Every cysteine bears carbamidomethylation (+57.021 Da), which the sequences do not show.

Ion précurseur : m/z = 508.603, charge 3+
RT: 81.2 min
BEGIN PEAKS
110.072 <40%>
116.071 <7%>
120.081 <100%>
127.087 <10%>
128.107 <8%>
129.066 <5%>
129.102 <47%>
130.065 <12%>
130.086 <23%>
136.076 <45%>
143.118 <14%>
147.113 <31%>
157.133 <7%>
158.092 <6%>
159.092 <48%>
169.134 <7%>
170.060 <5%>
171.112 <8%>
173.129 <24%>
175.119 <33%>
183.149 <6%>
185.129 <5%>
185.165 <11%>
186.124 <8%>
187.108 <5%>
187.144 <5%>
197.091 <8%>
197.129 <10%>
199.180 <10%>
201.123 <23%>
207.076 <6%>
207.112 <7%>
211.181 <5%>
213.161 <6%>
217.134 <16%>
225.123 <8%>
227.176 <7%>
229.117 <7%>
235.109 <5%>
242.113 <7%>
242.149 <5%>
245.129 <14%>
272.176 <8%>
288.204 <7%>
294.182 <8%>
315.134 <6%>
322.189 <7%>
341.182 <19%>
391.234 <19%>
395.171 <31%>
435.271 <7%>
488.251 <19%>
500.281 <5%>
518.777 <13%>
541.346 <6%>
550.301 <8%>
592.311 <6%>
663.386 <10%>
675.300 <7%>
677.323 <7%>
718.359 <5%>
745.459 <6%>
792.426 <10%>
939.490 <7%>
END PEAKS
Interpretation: [Delta:H(2)C(2)]-QSVFPFESGKPFK (85%); something else (15%)
Modified residues: an acetaldehyde adduct on the N-terminus | Calculated monoisotopic mass: 1522.7820 Da | Matched intensity: 37% | Backbone bonds with an ion: 9 of 12 | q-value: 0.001
Peak labels: 120.081 -> imm(F), 129.102 -> y1-H2O, 147.113 -> y1, 130.086 -> y1-NH3, 391.234 -> y3, 488.251 -> b4, 341.182 -> b3, 518.777 -> y9^2+, 663.386 -> y6, 127.087 -> a1, 792.426 -> y7, 294.182 -> y2, 939.490 -> y8, 242.113 -> b2, 592.311 -> y10^2+

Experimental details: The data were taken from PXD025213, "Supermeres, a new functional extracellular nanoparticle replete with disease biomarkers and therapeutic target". The sample material stems from Homo sapiens. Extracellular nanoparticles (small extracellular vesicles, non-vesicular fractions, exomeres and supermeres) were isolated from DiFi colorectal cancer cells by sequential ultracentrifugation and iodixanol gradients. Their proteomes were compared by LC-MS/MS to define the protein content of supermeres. Digestion enzyme: trypsin. Instrument and fragmentation method: Q Exactive Plus, HCD.